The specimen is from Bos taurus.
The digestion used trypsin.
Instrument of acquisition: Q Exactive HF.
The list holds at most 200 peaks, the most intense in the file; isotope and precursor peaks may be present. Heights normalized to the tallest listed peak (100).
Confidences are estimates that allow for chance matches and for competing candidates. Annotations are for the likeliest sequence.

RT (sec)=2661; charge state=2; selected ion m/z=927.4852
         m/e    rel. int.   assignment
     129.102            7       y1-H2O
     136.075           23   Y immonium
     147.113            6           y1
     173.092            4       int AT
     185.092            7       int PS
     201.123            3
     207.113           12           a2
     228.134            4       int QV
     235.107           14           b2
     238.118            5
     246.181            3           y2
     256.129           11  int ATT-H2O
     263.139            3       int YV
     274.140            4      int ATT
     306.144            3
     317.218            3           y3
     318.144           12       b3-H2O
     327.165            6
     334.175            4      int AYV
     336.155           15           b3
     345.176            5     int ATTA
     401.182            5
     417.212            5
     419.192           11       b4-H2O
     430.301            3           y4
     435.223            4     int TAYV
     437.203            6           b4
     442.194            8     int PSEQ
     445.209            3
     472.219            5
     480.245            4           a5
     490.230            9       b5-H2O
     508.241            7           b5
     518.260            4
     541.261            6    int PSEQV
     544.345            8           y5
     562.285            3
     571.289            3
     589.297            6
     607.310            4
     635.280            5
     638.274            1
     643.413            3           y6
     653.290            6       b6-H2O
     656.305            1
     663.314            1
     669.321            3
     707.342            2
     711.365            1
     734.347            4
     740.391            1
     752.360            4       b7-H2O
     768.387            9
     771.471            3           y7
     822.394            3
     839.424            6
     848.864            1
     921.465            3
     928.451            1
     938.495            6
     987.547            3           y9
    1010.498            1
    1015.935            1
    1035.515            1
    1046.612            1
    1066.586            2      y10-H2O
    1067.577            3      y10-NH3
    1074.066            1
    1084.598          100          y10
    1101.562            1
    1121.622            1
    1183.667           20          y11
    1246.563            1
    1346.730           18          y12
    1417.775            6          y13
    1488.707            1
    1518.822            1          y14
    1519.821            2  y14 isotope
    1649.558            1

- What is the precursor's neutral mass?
  It is 1852.956 Da, since (m/z − 1.00728) × 2 gives that value.

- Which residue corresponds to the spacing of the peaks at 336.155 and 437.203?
  Spacing 101.048 -> threonine (T), residue mass 101.048.

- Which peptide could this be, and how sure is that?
  YATTAYVPSEQVNLAVK - 99%

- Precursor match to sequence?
  Computed m/z 927.4858, giving -0.7 ppm error.

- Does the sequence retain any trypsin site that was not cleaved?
  It has none.

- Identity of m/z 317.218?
  m/z 317.218: y3, the last 3 residues (AVK), charge 1+.